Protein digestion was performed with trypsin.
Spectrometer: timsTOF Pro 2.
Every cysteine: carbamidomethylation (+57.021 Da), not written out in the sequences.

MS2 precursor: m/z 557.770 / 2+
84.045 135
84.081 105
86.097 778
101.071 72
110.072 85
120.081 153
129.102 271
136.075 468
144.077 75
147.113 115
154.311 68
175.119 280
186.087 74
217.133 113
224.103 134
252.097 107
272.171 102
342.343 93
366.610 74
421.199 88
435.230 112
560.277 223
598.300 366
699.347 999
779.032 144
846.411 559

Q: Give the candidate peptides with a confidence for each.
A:
#1 NGPFTYYPR (confidence 99%)

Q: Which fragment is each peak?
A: 175.119 = y1, 272.171 = y2, 435.230 = y3, 598.300 = y4, 699.347 = y5, 846.411 = y6, 252.097 = b3-NH3, 144.077 = a2, 120.081 = F immonium, 136.075 = Y immonium

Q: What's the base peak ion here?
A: m/z 699.347 is assigned as y5, that is, the last 5 residues (TYYPR), charge 1+.